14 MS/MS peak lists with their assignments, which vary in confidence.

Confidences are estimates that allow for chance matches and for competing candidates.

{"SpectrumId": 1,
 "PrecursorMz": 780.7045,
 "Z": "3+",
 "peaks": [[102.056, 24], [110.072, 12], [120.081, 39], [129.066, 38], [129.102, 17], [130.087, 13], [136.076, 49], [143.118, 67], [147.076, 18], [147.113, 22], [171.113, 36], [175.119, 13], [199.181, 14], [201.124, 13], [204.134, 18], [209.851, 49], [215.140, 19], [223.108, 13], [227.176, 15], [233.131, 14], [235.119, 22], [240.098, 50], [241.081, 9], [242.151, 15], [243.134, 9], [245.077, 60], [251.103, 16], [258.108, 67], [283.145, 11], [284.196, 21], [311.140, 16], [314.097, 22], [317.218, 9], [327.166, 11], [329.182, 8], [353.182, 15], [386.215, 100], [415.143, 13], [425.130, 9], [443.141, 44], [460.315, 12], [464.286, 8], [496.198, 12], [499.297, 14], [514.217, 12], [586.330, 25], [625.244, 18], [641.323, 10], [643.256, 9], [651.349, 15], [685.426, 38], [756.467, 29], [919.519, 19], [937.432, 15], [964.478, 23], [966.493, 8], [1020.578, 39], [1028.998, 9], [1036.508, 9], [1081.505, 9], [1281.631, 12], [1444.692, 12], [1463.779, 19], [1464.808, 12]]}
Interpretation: EQIQSYFYSLDQ[+0.9840]NHSIPNR (tentative, 50%); or EQIQSYFYSLDQN[+0.9840]HSIPNR (tentative, 45%)
Peaks accounted for (first sequence): {"a1": 102.056, "imm(H)": 110.072, "imm(F)": 120.081, "imm(Y)": 136.076, "y1": 175.119, "b2-H2O": 240.098, "b2-NH3": 241.081, "b2": 258.108, "int. IQS": 329.182, "b3-H2O": 353.182, "y3": 386.215, "y4": 499.297, "y5": 586.330, "y11^2": 641.323, "y8": 966.493, "y9": 1081.505, "y11": 1281.631, "y12": 1444.692}

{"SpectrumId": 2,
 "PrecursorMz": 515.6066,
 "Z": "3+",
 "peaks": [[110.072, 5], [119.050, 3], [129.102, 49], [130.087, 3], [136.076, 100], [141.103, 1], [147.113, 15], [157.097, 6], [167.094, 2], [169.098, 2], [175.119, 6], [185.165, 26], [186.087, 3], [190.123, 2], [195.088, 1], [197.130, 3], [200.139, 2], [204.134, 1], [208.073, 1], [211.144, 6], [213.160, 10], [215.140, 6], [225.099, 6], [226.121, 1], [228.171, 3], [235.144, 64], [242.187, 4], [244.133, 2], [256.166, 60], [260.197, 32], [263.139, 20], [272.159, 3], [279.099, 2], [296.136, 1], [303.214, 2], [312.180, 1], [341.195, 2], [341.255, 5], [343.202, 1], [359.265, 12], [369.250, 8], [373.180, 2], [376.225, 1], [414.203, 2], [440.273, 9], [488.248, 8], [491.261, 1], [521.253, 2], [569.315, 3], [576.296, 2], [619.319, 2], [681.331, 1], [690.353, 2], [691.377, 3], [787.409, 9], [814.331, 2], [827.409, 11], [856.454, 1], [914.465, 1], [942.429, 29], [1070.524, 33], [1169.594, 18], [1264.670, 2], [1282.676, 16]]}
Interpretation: no peptide assigned

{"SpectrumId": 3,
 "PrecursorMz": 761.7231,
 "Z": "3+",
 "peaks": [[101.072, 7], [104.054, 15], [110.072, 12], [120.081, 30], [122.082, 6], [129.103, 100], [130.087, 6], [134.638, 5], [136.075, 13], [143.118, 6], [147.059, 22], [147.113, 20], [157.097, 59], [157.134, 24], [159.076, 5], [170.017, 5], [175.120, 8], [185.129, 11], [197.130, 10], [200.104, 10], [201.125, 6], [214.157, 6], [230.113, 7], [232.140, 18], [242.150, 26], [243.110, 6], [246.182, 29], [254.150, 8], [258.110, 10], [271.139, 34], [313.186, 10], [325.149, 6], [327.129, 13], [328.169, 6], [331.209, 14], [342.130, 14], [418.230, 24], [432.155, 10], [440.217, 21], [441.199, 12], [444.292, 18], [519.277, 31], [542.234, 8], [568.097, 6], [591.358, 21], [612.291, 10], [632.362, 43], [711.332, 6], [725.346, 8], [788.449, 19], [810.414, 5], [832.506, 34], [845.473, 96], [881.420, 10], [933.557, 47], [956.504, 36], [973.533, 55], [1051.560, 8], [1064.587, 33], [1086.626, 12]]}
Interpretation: ADAC[+71.0371]ISAGNTGALMTAGLFIVGR picked at isotope +3 (fairly confident, 90%)
Peaks accounted for: {"imm(M)": 104.054, "imm(F)": 120.081, "a2": 159.076, "y1": 175.120, "a3": 230.113, "y2": 232.140, "int. GAL": 242.150, "int. AGN": 243.110, "b3": 258.110, "y3": 331.209, "b4": 432.155, "y4": 444.292, "y5": 591.358, "y8": 832.506, "y9": 933.557, "y10": 1064.587}

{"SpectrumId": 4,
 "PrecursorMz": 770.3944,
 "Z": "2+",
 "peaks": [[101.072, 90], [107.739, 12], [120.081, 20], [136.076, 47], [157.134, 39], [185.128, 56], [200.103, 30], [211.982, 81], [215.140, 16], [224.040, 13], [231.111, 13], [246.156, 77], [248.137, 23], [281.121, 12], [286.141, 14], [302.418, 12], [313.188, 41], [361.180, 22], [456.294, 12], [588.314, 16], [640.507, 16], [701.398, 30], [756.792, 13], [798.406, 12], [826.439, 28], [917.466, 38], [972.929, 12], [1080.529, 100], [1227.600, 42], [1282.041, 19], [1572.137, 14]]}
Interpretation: IAQFYTDLNIDGR[+14.0157] (fairly confident, 85%); or another sequence or form (doubtful, 15%)
Chemical formula: C69H106N18O22
Share of listed intensity explained: 70%
Cleavages seen: 8 of 12
Peaks accounted for: {"imm(Q)": 101.072, "imm(F)": 120.081, "imm(Y)": 136.076, "a2": 157.134, "b2": 185.128, "int. AQ": 200.103, "y2": 246.156, "int. IDG": 286.141, "b3": 313.188, "y3": 361.180, "y5": 588.314, "y6": 701.398, "y7-H2O": 798.406, "y8": 917.466, "y9": 1080.529, "y10": 1227.600}

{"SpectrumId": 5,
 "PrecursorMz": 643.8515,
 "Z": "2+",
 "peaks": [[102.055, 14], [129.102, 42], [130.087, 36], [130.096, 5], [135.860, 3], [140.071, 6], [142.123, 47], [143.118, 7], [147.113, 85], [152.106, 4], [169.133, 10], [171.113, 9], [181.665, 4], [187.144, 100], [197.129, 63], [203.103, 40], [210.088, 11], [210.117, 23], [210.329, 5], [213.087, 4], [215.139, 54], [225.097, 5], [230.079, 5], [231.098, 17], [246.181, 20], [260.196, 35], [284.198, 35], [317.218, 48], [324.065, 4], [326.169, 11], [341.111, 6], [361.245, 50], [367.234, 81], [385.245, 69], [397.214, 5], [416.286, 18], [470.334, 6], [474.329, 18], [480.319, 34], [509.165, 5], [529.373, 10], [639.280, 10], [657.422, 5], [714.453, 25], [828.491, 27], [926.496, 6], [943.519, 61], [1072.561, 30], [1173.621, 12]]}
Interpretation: ITEN[+0.9840]NGQLVAVK (fairly confident, 85%); or ITENN[+0.9840]GQLVAVK (doubtful, 15%)
Chemical formula: C55H95N15O20
Share of listed intensity explained: 63%
Cleavages seen: 10 of 11
Peaks accounted for (first sequence): {"imm(E)": 102.055, "y1-H2O": 129.102, "y1-NH3": 130.087, "int. VA-CO": 143.118, "y1": 147.113, "int. VA": 171.113, "a2": 187.144, "b2-H2O": 197.129, "int. TE-CO": 203.103, "int. TE-H2O": 213.087, "b2": 215.139, "int. N[+0.9840]N": 230.079, "int. TE": 231.098, "y2": 246.181, "int. LVA": 284.198, "y3": 317.218, "b3-H2O": 326.169, "y4": 416.286, "y5": 529.373, "y7": 714.453, "y8": 828.491, "y9-NH3": 926.496, "y9": 943.519, "y10": 1072.561, "y11": 1173.621}

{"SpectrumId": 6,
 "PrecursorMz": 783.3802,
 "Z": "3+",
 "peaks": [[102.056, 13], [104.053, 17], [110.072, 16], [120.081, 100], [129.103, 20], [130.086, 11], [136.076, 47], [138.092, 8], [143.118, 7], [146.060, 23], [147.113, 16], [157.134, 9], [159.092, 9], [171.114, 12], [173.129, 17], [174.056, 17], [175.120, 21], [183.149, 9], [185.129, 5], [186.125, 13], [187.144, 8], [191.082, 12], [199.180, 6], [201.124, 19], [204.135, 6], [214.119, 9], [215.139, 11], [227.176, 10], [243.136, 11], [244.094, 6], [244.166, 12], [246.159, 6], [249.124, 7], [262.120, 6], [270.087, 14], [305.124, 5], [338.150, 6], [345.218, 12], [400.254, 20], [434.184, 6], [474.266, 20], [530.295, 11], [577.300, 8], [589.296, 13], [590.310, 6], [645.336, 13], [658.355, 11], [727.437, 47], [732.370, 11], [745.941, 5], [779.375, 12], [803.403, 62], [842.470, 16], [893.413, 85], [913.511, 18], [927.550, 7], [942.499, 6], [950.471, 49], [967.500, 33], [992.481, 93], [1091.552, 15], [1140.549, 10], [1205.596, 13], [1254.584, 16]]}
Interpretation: FNMC[+71.0371]KQAAEN[-17.0265]MLAAIQGQTPK (doubtful, 20%); or FNMC[+71.0371]KQ[-17.0265]AAENMLAAIQGQTPK (doubtful, 5%); or FNMC[+71.0371]KQ[-17.0265]AAENMIAAIQGQTPK (doubtful, 5%); or another sequence or form (leaning, 70%)
Peaks accounted for (first sequence): {"imm(E)": 102.056, "imm(M)": 104.053, "imm(F)": 120.081, "y1-H2O": 129.103, "y1-NH3": 130.086, "y1": 147.113, "y2": 244.166, "b2": 262.120, "y3": 345.218, "y5": 530.295, "y6": 658.355, "y8": 842.470, "y9": 913.511}

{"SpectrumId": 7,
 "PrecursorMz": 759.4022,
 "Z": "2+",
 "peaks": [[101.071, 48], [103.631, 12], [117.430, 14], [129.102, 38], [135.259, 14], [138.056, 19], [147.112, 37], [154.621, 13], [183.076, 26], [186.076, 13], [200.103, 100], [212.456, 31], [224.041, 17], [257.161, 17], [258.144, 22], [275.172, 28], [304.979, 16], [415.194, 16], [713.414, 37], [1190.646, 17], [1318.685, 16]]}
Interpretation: AQQSFDKPVE[+14.0157]VQK (fairly confident, 85%); or another sequence or form (doubtful, 15%)
Chemical formula: C67H108N18O22
Share of listed intensity explained: 73%
Cleavages seen: 6 of 12
Peaks accounted for: {"imm(Q)": 101.071, "y1-H2O": 129.102, "y1": 147.112, "b2-NH3": 183.076, "b2": 200.103, "y2-H2O": 257.161, "y2-NH3": 258.144, "y2": 275.172, "b4": 415.194, "y6": 713.414, "y10": 1190.646, "y11": 1318.685}

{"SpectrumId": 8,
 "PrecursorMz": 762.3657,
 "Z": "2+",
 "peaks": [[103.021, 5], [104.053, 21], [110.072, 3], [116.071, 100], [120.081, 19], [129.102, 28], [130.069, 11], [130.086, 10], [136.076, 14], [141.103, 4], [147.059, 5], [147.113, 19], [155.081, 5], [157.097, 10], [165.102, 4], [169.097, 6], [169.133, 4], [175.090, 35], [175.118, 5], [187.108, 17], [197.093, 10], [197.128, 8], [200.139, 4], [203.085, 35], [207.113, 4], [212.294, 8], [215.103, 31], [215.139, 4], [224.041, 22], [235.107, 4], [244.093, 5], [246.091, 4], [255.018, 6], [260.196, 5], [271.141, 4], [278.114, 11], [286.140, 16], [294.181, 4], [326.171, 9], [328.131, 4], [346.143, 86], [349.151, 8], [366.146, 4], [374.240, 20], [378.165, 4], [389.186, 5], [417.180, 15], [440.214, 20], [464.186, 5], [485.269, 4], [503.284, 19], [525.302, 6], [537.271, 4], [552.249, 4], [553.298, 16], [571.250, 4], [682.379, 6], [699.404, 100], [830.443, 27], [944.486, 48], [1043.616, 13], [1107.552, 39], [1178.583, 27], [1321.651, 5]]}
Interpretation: MAE[+14.0157]AYNMPVENIK (fairly confident, 90%)
Chemical formula: C66H106N16O21S2
Share of listed intensity explained: 74%
Cleavages seen: 10 of 12
Peaks accounted for: {"imm(M)": 104.053, "y1-H2O": 129.102, "y1-NH3": 130.086, "imm(Y)": 136.076, "y1": 147.113, "int. PV-CO": 169.133, "a2": 175.090, "int. AE[+14.0157]-CO": 187.108, "int. AE[+14.0157]-H2O": 197.093, "int. PV": 197.128, "b2": 203.085, "int. AY-CO": 207.113, "int. AE[+14.0157]": 215.103, "int. AY": 235.107, "int. EN": 244.093, "int. NM": 246.091, "y2": 260.196, "int. YN": 278.114, "int. AE[+14.0157]A": 286.140, "int. PVE": 326.171, "b3-H2O": 328.131, "b3": 346.143, "int. AYN": 349.151, "y3": 374.240, "int. E[+14.0157]AY": 378.165, "a4": 389.186, "b4": 417.180, "int. PVEN": 440.214, "y4-H2O": 485.269, "y4": 503.284, "int. PVENI": 553.298, "y6-NH3": 682.379, "y6": 699.404, "y7": 830.443, "y8": 944.486, "y9": 1107.552, "y10": 1178.583, "y11": 1321.651}

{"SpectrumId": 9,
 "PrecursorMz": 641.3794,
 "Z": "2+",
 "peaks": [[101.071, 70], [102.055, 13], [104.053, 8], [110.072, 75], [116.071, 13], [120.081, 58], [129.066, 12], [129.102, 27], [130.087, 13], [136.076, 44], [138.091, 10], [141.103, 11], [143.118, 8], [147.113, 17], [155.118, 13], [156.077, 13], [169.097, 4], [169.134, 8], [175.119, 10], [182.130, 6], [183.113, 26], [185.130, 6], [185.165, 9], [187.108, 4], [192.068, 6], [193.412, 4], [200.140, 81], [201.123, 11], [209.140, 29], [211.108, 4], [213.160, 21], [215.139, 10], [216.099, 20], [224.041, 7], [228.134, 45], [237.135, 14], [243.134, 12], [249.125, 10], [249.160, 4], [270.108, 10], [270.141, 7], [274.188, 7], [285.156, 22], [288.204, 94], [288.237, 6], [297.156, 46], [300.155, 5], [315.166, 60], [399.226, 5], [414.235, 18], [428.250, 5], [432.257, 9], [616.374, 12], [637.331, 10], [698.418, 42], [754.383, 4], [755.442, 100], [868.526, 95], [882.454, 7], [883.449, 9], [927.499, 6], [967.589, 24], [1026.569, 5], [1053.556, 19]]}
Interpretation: unidentified

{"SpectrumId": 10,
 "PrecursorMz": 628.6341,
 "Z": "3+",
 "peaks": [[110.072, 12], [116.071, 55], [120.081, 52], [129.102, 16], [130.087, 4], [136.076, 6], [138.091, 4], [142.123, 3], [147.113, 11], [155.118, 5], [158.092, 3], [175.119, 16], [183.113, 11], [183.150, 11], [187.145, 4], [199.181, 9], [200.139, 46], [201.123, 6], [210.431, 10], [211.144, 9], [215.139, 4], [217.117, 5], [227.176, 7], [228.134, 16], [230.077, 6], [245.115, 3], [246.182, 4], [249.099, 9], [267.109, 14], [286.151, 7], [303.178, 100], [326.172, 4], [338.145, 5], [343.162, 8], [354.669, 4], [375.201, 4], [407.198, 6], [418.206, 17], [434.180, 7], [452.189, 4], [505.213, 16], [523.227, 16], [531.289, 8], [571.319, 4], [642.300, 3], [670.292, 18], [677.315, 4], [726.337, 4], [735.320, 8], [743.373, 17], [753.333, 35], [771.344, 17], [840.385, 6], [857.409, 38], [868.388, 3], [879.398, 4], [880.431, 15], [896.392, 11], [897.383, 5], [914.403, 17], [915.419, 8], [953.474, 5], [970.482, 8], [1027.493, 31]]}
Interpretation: EHANAFTE[+14.0157]LNDPIDQR (fairly confident, 90%)
Chemical formula: C80H122N24O29
Share of listed intensity explained: 73%
Cleavages seen: 13 of 15
Peaks accounted for: {"imm(H)": 110.072, "imm(F)": 120.081, "y1-NH3": 158.092, "y1": 175.119, "int. PI-CO": 183.150, "int. LN-CO": 200.139, "int. PI": 211.144, "int. TE[+14.0157]-CO": 217.117, "int. LN": 228.134, "int. ND": 230.077, "int. TE[+14.0157]": 245.115, "b2-H2O": 249.099, "b2": 267.109, "y2-NH3": 286.151, "y2": 303.178, "int. DPI": 326.172, "b3": 338.145, "int. LND": 343.162, "y3": 418.206, "b4-H2O": 434.180, "b4": 452.189, "b5-H2O": 505.213, "b5": 523.227, "y4": 531.289, "a6": 642.300, "b6": 670.292, "b12^2": 677.315, "y6-NH3": 726.337, "y6": 743.373, "b7-H2O": 753.333, "b7": 771.344, "y7-NH3": 840.385, "y7": 857.409, "b8-H2O": 896.392, "b8-NH3": 897.383, "b8": 914.403, "y8-NH3": 953.474, "b9": 1027.493}

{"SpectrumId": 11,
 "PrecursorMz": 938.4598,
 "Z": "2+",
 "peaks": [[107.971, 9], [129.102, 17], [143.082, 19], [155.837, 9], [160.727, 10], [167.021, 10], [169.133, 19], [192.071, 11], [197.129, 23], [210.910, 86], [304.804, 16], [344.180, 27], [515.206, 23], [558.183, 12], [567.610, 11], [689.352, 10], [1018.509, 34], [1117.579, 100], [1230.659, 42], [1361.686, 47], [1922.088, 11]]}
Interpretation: unassigned

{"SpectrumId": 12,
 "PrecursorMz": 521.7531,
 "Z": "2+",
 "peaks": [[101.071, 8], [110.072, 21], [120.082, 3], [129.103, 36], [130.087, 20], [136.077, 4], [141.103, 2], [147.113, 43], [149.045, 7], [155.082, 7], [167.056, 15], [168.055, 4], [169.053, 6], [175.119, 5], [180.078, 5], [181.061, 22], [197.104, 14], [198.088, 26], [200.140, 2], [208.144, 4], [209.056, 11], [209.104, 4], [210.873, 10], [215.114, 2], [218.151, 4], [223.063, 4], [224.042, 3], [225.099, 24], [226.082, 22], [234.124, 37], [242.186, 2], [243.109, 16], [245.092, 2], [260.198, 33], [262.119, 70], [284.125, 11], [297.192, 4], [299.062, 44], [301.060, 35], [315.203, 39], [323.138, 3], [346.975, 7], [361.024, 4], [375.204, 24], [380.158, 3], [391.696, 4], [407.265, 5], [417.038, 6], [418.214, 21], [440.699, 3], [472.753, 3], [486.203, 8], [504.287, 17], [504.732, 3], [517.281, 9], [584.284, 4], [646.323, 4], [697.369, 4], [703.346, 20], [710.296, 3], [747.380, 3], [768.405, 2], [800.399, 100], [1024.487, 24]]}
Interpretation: QNPGEVCPAK (fairly confident, 90%)
Peaks accounted for: {"a1": 101.071, "y1-H2O": 129.103, "y1-NH3": 130.087, "y1": 147.113, "y2-H2O": 200.140, "a2": 215.114, "y2": 218.151, "b2-H2O": 225.099, "b2-NH3": 226.082, "b2": 243.109, "int. PGE": 284.125, "y3-H2O": 297.192, "y3": 315.203, "b3-NH3": 323.138, "b4-NH3": 380.158, "y8-H2O^2": 391.696, "y4": 418.214, "int. PGEVC": 486.203, "y5": 517.281, "y6": 646.323, "y7": 703.346, "b7-H2O": 710.296, "y8": 800.399}

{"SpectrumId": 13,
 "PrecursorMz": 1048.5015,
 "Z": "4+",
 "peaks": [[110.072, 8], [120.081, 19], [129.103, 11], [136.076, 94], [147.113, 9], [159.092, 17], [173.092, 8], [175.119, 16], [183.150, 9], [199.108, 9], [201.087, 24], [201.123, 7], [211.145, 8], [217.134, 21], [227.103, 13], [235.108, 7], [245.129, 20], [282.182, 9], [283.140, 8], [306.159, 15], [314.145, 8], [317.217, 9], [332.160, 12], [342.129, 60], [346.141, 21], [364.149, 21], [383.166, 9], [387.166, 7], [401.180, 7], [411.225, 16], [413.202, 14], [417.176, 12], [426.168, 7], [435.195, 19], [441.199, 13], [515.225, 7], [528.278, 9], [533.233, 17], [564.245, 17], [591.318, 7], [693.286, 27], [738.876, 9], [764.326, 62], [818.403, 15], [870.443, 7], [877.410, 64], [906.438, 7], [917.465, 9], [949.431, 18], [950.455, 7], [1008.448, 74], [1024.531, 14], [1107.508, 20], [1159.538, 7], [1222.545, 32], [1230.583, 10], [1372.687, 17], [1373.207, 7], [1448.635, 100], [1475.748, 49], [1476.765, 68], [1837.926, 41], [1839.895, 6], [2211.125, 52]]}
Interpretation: GKDINPE[+14.0157]FQIGAMVSHVPIYPFSSNPEDVMLAEEEMR (doubtful, 30%); or another sequence or form (leaning, 70%)
Peaks accounted for: {"imm(H)": 110.072, "imm(F)": 120.081, "imm(Y)": 136.076, "int. AE-CO": 173.092, "y1": 175.119, "int. PI-CO": 183.150, "b4-NH3^2": 199.108, "int. AE": 201.087, "int. PI": 211.145, "int. PF-CO": 217.134, "int. PE": 227.103, "int. FS": 235.108, "int. PF": 245.129, "b3-H2O": 283.140, "y2": 306.159, "int. PFS": 332.160, "int. PED": 342.129, "int. DVM": 346.141, "y3": 435.195, "int. PEDV": 441.199, "b5": 528.278, "int. PFSSN": 533.233, "y4": 564.245, "y5": 693.286, "y6": 764.326, "y7": 877.410, "y8": 1008.448, "b19^2": 1024.531, "y9": 1107.508, "y10": 1222.545, "y12": 1448.635, "b17": 1837.926, "b20": 2211.125}

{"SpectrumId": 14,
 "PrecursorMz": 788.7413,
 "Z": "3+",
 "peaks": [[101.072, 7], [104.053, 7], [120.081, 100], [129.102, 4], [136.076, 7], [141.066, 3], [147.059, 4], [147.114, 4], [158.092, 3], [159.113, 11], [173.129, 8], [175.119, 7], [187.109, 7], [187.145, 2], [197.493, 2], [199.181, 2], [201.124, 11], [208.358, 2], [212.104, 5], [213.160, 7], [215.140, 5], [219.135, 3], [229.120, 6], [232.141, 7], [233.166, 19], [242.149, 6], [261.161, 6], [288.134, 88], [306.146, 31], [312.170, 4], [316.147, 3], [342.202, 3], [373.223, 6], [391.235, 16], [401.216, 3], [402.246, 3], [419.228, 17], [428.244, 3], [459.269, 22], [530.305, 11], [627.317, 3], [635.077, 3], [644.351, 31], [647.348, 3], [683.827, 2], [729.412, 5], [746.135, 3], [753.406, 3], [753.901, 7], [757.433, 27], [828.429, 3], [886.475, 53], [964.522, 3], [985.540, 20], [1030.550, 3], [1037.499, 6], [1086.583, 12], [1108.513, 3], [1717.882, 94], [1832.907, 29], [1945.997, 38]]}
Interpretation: GTFIIDPDGVIQTVEINAGGIGR with a sodium ion in place of a proton (+21.982 Da); the site is not settled (fairly confident, 90%)
Peaks accounted for: {"imm(Q)": 101.072, "imm(F)": 120.081, "b2-H2O": 141.066, "y1-NH3": 158.092, "int. TV-CO": 173.129, "y1": 175.119, "int. TV": 201.124, "int. VI": 213.160, "int. ID": 229.120, "y2": 232.141, "int. FI-CO": 233.166, "int. IQ": 242.149, "int. FI": 261.161, "b3-H2O": 288.134, "b3": 306.146, "int. IID": 342.202, "a4": 391.235, "b4-H2O": 401.216, "y4": 402.246, "b4": 419.228, "y5": 459.269, "y6": 530.305, "y7-NH3": 627.317, "y7": 644.351, "b6": 647.348, "y8": 757.433, "y9": 886.475, "y10": 985.540, "b10": 1037.499, "y11": 1086.583, "y17": 1717.882, "y18": 1832.907, "y19": 1945.997}

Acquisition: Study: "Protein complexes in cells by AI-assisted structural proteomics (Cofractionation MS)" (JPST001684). Sample origin: Bacillus subtilis subsp. subtilis str. 168. Cleavage enzyme: trypsin. Mass spectrometer used: Q Exactive.